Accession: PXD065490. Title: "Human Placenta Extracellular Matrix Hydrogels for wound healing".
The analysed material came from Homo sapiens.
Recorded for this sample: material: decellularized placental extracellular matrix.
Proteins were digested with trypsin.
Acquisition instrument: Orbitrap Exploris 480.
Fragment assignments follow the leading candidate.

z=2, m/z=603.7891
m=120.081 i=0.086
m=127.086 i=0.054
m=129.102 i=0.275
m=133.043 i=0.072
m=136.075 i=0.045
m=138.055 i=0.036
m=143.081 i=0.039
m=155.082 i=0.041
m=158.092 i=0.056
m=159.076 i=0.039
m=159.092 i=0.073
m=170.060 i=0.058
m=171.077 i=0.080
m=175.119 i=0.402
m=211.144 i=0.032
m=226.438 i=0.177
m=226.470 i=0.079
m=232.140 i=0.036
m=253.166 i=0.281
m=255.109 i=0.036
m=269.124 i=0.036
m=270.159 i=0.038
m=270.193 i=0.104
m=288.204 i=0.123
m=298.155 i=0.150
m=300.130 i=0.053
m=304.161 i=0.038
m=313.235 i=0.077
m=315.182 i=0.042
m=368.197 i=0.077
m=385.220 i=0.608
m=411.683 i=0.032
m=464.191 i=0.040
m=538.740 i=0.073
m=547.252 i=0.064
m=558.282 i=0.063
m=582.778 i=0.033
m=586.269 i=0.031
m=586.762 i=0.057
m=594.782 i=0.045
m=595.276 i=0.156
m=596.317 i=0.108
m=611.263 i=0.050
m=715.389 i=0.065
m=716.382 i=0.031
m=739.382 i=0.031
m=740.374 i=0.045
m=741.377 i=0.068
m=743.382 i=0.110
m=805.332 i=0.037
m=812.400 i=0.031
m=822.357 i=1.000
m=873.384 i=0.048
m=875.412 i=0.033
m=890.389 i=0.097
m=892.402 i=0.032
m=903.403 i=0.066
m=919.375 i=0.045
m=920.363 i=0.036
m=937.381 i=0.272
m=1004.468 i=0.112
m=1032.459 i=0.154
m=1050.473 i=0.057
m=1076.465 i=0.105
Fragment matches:
y1	175.119
y2	304.161
y3	464.191
y4	611.263
y6	822.357
y6^2	411.683
y7	937.381
y8^2	547.252
b2	270.193
b3	385.220
b5	596.317
b6	743.382
b7	903.403
b8	1032.459
y1-NH3	158.092
y6-NH3	805.332
y7-H2O	919.375
y7-NH3	920.363
y8-NH3	1076.465
y8-NH3^2	538.740
b2-NH3	253.166
b3-NH3	368.197
a6	715.389
a8	1004.468
precursor-H2O^2	594.782
precursor-NH3^2	595.276
F immonium	120.081
C(cam) immonium	133.043
Hits:
1. IRDPNFC(+57.02)ER (0.99)
Mods: carbamidomethylation on C7
Molecular formula: C50H79N17O16S
Theoretical neutral mass: 1205.5611 Da
Precursor mass error: +2.1 ppm
Bonds covered: 7 of 8
Protein match: Laminin subunit beta-1 (LAMB1, P07942)
Residues: 389-397
Protein's organism: Homo sapiens
Stretches of unproven order: P4-N5